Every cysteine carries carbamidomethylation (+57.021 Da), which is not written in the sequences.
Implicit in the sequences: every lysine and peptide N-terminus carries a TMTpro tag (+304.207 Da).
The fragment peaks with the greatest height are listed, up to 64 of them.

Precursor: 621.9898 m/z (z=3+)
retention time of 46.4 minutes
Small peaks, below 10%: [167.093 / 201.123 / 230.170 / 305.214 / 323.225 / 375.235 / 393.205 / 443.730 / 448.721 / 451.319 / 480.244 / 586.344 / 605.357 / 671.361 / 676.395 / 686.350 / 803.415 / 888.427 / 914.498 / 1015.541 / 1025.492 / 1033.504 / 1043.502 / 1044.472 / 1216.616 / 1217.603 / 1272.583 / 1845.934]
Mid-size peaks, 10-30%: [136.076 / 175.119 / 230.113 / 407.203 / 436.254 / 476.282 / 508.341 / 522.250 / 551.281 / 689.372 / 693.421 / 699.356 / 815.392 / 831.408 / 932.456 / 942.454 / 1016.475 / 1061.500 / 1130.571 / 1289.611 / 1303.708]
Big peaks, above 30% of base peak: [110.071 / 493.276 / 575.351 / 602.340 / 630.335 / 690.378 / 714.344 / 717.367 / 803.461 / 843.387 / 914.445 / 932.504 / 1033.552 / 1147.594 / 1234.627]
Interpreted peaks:
| m/z | ion |
|---|---|
| 175.12 | y1 +R |
| 375.24 | y3 +SL |
| 476.28 | y4 +T |
| 575.35 | y5 +V |
| 690.38 | y6 +D |
| 803.46 | y7 +I |
| 932.50 | y8 +E |
| 1033.55 | y9 +T |
| 1147.59 | y10 +N |
| 1234.63 | y11 +S |
| 686.35 | y12++ +H |
| 436.25 | b1 +M |
| 493.28 | b2 +G |
| 630.34 | b3 +H |
| 717.37 | b4 +S |
| 831.41 | b5 +N |
| 932.46 | b6 +T |
| 1061.50 | b7 +E |
| 1289.61 | b9 +ID |
| 914.50 | y8-H2O |
| 1015.54 | y9-H2O |
| 1130.57 | y10-NH3 |
| 1216.62 | y11-H2O |
| 1217.60 | y11-NH3 |
| 699.36 | b4-H2O |
| 407.20 | b5-H2O++ |
| 914.45 | b6-H2O |
| 1044.47 | b7-NH3 |
| 522.25 | b7-H2O++ |
| 1272.58 | b9-NH3 |
| 602.34 | a3 |
| 689.37 | a4 |
| 803.42 | a5 |
| 1033.50 | a7 |
| 201.12 | int. VT |
| 110.07 | immonium H |
| 305.21 | intact tag |
Candidate sequences:
1. MGHSNTEIDVTSLR: very strong
Modifications: only the fixed ones | Chemical formula: C71[13C]7H131N21[15N]2O27S | Share of listed intensity explained: 72% | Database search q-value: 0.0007 | Taxon: Rattus norvegicus | Precursor neutral mass: 1862.948 Da | Termini: one end was not made by the enzyme | Order taken from the database: S12-L13

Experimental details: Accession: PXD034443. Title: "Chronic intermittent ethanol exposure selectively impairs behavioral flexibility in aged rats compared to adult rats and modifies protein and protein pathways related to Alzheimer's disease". Source species: Rattus norvegicus. Conditions of this sample: material: hippocampus; time: young adult (8 weeks old at start); tmt mix: ethanol gavage and water gavage rats; fraction: 19. Cleaved with trypsin. Note that the instrument was Q Exactive HF.